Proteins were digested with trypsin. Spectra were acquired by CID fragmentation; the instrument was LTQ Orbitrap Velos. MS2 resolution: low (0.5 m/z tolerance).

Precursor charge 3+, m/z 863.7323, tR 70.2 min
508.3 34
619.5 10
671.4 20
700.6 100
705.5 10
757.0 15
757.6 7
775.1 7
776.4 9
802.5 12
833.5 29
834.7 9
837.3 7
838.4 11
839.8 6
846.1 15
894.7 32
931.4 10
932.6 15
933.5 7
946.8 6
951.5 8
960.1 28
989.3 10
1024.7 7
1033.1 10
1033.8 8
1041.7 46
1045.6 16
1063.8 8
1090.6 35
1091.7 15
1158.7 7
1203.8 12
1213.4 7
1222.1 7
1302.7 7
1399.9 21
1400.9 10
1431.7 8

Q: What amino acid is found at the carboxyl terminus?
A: Lysine (K).

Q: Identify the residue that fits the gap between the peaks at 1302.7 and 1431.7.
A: Delta = 129.0; match: glutamate (E) (residue mass 129.0).

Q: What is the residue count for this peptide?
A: It contains 22 residues.

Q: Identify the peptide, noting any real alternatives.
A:
#1 ENLANALEGENFEINEMYPTYK, probability 99%

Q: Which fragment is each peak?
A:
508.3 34 y4
619.5 10 none
671.4 20 y5
700.6 100 none
705.5 10 none
757.0 15 none
757.6 7 none
775.1 7 y12 2+
776.4 9 none
802.5 12 y6
833.5 29 none
834.7 9 none
837.3 7 none
838.4 11 b8-NH3
839.8 6 y13 2+
846.1 15 none
894.7 32 b16 2+
931.4 10 y7
932.6 15 y15 2+
933.5 7 none
946.8 6 none
951.5 8 none
960.1 28 b17 2+
989.3 10 y16 2+
1024.7 7 none
1033.1 10 none
1033.8 8 none
1041.7 46 b18 2+ or b10
1045.6 16 y8
1063.8 8 none
1090.6 35 none
1091.7 15 none
1158.7 7 y9
1203.8 12 none
1213.4 7 b21-H2O 2+
1222.1 7 none
1302.7 7 b12
1399.9 21 none
1400.9 10 none
1431.7 8 b13

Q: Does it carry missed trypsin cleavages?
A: There are none.

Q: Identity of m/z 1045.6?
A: At m/z 1045.6: y8, corresponding to the last 8 residues (NEMYPTYK), charge 1+.

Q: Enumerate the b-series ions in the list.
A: b12, b13, b16 and b17.